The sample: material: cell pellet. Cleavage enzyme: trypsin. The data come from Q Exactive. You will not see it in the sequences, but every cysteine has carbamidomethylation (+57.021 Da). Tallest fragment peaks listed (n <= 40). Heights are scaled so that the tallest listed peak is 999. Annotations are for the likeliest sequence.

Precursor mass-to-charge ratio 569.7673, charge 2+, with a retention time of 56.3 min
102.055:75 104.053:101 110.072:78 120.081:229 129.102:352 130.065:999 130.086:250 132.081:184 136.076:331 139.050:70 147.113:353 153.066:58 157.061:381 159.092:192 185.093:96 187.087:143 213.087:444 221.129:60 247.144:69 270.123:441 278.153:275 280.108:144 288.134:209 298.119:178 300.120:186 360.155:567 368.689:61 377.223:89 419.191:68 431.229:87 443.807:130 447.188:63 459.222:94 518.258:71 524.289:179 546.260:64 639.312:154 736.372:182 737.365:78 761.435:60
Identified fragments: y1+ 147.113, y2+ 278.153, y3+ 377.223, y4+ 524.289, y5+ 639.312, y6+ 736.372, y6++ 368.689, y1-H2O+ 129.102, y1-NH3+ 130.086, b2-H2O+ 298.119, a1+ 102.055, a2+ 288.134, int. SPD 300.120, int. PDF 360.155, int. SPDF 447.188, int. PDFV 459.222, imm(M) 104.053, imm(F) 120.081, imm(W) 159.092
Hits:
  EWSPDFVMK (99%)
Modified residues: none
Formula: C53H75N11O15S
Precursor error: +3.1 ppm
Intensity explained: 48%
Backbone bonds with an ion: 6 of 8
Source protein: Uncharacterized protein (FUT82_11905, A0AAE6IUL9)
Protein positions: 546-554